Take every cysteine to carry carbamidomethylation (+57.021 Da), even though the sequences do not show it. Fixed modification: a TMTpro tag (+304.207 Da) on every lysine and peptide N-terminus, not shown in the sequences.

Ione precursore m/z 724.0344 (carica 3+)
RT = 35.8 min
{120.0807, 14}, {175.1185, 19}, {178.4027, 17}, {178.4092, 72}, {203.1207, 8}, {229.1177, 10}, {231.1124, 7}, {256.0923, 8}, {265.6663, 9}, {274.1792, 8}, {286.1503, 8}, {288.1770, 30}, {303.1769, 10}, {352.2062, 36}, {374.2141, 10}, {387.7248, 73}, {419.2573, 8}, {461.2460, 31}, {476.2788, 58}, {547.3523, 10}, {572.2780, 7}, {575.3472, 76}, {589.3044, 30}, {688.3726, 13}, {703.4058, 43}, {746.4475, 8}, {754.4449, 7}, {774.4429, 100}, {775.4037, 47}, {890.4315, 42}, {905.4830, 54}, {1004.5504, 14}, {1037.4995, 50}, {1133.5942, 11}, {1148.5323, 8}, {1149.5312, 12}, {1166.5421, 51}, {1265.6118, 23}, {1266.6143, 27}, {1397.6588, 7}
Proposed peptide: NGVQAMVEFDSVQSAQR
Confidence: 99%
Lower-ranked matches: -
Elemental formula: C85[13C]7H149N25[15N]2O31S; Cleavages seen: 16 of 16; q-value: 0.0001; Protein: Heterogeneous nuclear ribonucleoprotein L (HNRNPL, P14866); Precursor neutral mass: 2169.081 Da; Residues whose order the peaks leave open: none
Annotated peaks: b5 at 774.4429 | b3 at 575.3472 | b2 at 476.2788 | b6 at 905.4830 | y10 at 1166.5421 | y9 at 1037.4995 | y7 at 775.4037 | b4 at 703.4058 | y8 at 890.4315 | y4 at 461.2460 | y5 at 589.3044 | y11+i at 1266.6143 | y11 at 1265.6118 | y1 at 175.1185 | b7 at 1004.5504 | imm F at 120.0807 | y6 at 688.3726 | y10-H2O+i at 1149.5312 | b8 at 1133.5942 | int. VE at 229.1177 | y2 at 303.1769 | a3 at 547.3523 | y3 at 374.2141 | y10-H2O at 1148.5323 | b1 at 419.2573 | y2-NH3 at 286.1503 | a5 at 746.4475 | y5-NH3 at 572.2780

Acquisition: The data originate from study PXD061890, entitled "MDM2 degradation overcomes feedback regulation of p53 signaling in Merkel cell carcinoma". Species of origin: Homo sapiens. The digest was prepared with trypsin. Note that the data were acquired on Orbitrap Fusion Lumos with HCD fragmentation.